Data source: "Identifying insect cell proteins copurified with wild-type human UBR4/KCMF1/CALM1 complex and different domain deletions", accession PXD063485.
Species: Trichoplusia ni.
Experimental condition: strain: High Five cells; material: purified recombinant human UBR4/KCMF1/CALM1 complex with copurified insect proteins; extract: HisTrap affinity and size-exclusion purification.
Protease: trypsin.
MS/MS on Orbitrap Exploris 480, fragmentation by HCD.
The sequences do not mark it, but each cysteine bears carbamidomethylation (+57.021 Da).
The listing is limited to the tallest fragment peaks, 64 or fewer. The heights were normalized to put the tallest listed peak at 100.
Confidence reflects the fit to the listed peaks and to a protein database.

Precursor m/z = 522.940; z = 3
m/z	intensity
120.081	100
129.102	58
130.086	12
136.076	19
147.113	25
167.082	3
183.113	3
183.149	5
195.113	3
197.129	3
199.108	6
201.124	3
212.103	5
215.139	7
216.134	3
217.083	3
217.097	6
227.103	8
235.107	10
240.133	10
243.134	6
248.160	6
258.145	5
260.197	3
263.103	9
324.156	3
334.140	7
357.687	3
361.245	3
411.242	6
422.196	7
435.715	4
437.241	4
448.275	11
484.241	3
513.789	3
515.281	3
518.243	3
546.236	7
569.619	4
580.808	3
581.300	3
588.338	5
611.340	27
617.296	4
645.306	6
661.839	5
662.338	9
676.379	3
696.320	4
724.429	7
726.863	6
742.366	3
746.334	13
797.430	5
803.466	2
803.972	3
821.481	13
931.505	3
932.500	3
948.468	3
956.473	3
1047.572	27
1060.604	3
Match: FDEKPEPIYSTLK - very high, 99%
Formula: C73H111N15O23; Calculated mass: 1565.7977 Da; Matched intensity: 77%; Cleavages seen: 11 of 12; Protein match: Talin-1 isoform X1 (LOC113499982, A0A7E5W6Y1); Location: 3333-3345; Organism: Trichoplusia ni; Measured neutral mass: 1565.798 Da; Residues whose order the peaks leave open: F1-D2
Fragment matches: {"147.113": "y1 +K", "260.197": "y2 +L", "361.245": "y3 +T", "448.275": "y4 +S", "611.340": "y5 +Y", "724.429": "y6 +I", "821.481": "y7 +P", "411.242": "y7^2+", "1047.572": "y9 +PE", "588.338": "y10^2+ +K", "263.103": "b2 +FD", "617.296": "b5 +EKP", "746.334": "b6 +E", "422.196": "b7^2+ +P", "956.473": "b8 +I", "129.102": "y1-H2O", "130.086": "y1-NH3", "803.466": "y7-H2O", "515.281": "y9-H2O^2+", "645.306": "b11-H2O^2+", "235.107": "a2", "197.129": "internal-TL-H2O", "199.108": "internal-PE-CO", "215.139": "internal-TL", "227.103": "internal-PE", "240.133": "internal-EK-H2O", "258.145": "internal-EK", "324.156": "internal-PEP", "437.241": "internal-PEPI", "484.241": "internal-EKPE", "120.081": "imm F", "136.076": "imm Y"}